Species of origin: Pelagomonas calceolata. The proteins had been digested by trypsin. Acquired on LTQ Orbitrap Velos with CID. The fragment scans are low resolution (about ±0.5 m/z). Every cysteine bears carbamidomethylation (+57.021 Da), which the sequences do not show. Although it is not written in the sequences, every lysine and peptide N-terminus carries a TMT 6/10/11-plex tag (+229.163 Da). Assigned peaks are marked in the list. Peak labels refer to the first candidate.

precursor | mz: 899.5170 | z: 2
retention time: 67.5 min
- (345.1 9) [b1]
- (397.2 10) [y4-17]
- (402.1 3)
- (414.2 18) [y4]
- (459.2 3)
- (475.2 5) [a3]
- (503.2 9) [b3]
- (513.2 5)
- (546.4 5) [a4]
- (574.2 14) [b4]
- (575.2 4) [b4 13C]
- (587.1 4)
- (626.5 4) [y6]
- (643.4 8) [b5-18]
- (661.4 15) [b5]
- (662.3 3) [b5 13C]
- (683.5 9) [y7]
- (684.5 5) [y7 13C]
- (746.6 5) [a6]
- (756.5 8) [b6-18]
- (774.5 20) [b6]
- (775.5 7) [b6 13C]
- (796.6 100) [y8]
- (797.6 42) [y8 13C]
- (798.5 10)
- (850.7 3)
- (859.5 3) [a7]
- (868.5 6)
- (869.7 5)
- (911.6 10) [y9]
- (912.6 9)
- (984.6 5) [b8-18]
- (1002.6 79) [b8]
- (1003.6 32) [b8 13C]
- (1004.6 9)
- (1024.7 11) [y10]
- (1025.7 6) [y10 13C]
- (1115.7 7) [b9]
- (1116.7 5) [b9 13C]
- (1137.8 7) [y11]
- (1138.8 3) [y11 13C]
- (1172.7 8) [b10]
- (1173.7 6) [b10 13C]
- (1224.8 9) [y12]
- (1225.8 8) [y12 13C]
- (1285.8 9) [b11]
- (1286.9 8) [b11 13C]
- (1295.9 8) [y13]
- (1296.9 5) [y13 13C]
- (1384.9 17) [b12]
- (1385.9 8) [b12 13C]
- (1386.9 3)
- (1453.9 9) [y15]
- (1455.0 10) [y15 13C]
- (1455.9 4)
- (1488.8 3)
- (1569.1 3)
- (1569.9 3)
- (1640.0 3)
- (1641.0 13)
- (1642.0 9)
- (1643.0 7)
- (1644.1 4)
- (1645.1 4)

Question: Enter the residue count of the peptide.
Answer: The peptide has 16 residues.

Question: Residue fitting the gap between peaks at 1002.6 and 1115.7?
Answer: The two peaks differ by 113.1; this matches leucine or isoleucine (L/I), residue mass 113.1.

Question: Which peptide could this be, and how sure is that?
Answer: DGTASLLDLGLVPAAR (99%)